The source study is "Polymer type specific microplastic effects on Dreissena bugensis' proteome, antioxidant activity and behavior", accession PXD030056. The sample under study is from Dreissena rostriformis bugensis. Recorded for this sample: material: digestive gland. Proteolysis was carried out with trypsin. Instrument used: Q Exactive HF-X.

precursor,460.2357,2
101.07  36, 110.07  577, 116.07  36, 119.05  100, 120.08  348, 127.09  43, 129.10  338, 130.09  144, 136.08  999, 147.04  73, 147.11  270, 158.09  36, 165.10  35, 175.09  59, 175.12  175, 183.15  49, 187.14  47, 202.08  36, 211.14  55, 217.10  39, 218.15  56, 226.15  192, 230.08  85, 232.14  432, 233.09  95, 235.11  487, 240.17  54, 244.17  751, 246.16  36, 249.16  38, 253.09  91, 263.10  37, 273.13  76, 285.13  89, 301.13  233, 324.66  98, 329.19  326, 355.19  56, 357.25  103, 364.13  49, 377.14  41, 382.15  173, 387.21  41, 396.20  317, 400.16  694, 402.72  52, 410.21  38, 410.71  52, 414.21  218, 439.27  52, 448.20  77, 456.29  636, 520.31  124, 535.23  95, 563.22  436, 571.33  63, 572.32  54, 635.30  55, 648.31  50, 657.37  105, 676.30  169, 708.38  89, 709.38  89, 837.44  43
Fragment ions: 147.11: y1 +K, 244.17: y2 +P, 357.25: y3 +L, 520.31: y4 +Y, 657.37: y5 +H, 329.19: y5++, 402.72: y6++ +F, 263.10: b2 +DF, 400.16: b3 +H, 563.22: b4 +Y, 676.30: b5 +L, 129.10: y1-H2O, 130.09: y1-NH3, 226.15: y2-H2O, 382.15: b3-H2O, 235.11: a2, 535.23: a4, 648.31: a5, 183.15: internal LP-CO, 211.14: internal LP, 273.13: internal HY-CO, 285.13: internal FH, 301.13: internal HY, 414.21: internal HYL, 448.20: internal FHY, 110.07: Imm-H, 120.08: Imm-F, 136.08: Imm-Y
Sequence: DFHYLPK (high)
Chemical formula: C45H62N10O11
Calculated mass: 918.4600 Da
Mass error: -3.4 ppm
Explained intensity: 68%
Bond coverage: 6 of 6
Source protein: phosphoenolpyruvate carboxykinase (GTP) (DPMN_174514, A0A9D4E6I1)
Position in protein: 37-43
Observed mass: 918.457 Da